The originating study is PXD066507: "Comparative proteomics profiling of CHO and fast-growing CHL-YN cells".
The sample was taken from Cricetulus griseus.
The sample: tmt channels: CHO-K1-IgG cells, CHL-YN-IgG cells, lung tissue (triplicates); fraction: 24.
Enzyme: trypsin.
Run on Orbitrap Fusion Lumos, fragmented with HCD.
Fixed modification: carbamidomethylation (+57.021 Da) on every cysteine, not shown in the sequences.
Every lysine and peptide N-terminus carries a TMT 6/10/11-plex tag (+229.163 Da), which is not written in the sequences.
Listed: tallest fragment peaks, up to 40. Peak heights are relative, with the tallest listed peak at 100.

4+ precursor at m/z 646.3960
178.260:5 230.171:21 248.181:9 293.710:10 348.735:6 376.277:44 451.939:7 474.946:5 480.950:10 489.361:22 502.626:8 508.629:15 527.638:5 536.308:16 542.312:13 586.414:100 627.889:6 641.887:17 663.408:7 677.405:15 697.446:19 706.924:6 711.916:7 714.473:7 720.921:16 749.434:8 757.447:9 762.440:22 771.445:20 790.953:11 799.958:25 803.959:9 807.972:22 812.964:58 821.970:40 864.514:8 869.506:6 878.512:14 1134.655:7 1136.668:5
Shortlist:
* RKPAEGGQASTTILQPLK, 99%
Modified residues: only the fixed ones | Calculated monoisotopic mass: 2581.5524 Da | Bond coverage: 10 of 17 | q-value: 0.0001 | Source protein: Ribonuclease P protein subunit p38 (Rpp38, G3GVS1) | Taxon: Cricetulus griseus | Precursor neutral mass: 2581.555 Da | Residues whose order the peaks leave open: R1-Q8
Fragment ions: 230.171 (tag ion), 293.710 (y3++), 376.277 (y1), 451.939 (b9+++), 480.950 (b10+++), 489.361 (y2), 586.414 (y3), 641.887 (b8++), 677.405 (b9++), 697.446 (y4-NH3), 711.916 (b10-H2O++), 714.473 (y4), 720.921 (b10++), 762.440 (b11-H2O++), 771.445 (b11++), 812.964 (b12-H2O++), 821.970 (b12++), 869.506 (b13-H2O++), 878.512 (b13++)